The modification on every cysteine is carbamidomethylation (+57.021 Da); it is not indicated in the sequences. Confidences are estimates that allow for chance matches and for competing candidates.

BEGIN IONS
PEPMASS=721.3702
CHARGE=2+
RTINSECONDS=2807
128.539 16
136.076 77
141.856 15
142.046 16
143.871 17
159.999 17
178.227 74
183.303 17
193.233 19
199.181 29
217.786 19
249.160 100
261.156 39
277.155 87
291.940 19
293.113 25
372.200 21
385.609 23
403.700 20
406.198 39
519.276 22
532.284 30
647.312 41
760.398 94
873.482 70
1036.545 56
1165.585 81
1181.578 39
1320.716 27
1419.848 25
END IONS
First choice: LYEYIIDRDNK (confidence 0.99)
PTMs: none
Theoretical neutral mass: 1440.7249 Da
Error: +0.7 ppm
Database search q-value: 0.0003
Protein match: Kinesin, putative (PBANKA_1458800, A0A509AVN2)
Protein's organism: Plasmodium berghei
Neutral mass: 1440.726 Da
Stretches of unproven order: L1-Y2, R8-D9, N10-K11
Labelled peaks: 136.076 -> Y immonium, 249.160 -> a2, 261.156 -> y2, 277.155 -> b2, 293.113 -> internal-YE, 406.198 -> b3, 532.284 -> y4, 647.312 -> y5, 760.398 -> y6, 873.482 -> y7, 1036.545 -> y8, 1165.585 -> y9, 1181.578 -> b9

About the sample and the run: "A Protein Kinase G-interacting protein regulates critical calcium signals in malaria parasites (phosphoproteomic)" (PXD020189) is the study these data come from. organism=Plasmodium berghei ANKA. Sample details: strain: ANKA. The protease here was trypsin. Recorded on Orbitrap Fusion Lumos.